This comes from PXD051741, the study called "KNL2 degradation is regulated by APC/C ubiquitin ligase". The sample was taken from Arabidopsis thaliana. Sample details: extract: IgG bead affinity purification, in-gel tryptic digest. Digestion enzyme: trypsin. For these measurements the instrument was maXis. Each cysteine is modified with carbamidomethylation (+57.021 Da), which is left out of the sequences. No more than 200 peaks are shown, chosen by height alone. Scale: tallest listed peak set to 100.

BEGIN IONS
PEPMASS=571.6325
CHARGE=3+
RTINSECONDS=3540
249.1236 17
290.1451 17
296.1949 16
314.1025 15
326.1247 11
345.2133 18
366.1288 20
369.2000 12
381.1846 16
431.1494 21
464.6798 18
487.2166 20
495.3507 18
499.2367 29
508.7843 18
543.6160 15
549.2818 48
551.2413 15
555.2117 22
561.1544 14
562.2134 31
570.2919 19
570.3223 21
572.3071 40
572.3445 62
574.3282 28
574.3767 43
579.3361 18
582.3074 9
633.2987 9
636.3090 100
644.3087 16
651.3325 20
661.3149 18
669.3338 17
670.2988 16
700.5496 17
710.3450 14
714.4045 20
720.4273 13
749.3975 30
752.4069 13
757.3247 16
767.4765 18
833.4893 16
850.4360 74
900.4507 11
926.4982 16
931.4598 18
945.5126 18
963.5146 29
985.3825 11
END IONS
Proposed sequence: YSDIVTALTLSNYPR
Match probability: 0.90
Mods: none
Mass error: -1.4 ppm
Matched intensity: 30%
Neutral mass: 1711.876 Da
Order taken from the database: Y1-D3, I4-A7, N12-R15
Fragment assignments:
y5 636.31
y7 850.44
y4 549.28
y6 749.40
y8 963.51
b3 366.13
b6-H2O 661.31
y9-H2O(2+) 508.78
y8-H2O 945.51